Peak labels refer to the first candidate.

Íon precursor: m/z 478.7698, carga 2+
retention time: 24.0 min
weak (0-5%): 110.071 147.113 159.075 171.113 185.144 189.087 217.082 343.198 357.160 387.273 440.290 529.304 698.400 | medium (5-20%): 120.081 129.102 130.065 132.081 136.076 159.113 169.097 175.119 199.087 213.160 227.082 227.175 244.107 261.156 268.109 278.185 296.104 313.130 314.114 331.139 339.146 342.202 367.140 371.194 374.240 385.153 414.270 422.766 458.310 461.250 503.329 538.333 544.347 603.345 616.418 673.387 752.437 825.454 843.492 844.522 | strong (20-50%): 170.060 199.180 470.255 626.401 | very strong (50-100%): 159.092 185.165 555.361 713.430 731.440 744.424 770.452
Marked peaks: 175.119 y1; 387.273 y3; 458.310 y4; 555.361 y5; 278.185 y5++; 626.401 y6; 713.430 y7; 770.452 y8; 244.107 b2; 331.139 b3; 538.333 y5-NH3; 752.437 y8-H2O; 313.130 b3-H2O; 470.255 p-NH3++; 159.075 SA internal; 169.097 AP internal; 159.092 W immonium
Candidates, best first:
#1 WGSAPALVR - 0.99
Mass error: +1.1 ppm
Source protein: Glycoside hydrolase family 2 sugar binding (Amuc_0539, B2UP07)
Position in protein: 809-817
Species: Akkermansia muciniphila
Residues whose order the peaks leave open: L7-V8
Likely also present: LVAEGLIGGK (2+), giving 147.113 y1; 213.160 b2; 261.156 y3; 374.240 y4; 544.347 y6; 673.387 y7; 744.424 y8; 843.492 y9

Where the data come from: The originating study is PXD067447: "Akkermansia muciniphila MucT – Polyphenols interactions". Source species: Akkermansia muciniphila ATCC BAA-835. Sample conditions: strain: MucT (ATCC BAA-835); material: cells; medium: basal medium; treatment: vehicle control; time: 21 h. The proteins had been digested by trypsin. Recorded with HCD fragmentation (instrument: Orbitrap Exploris 480).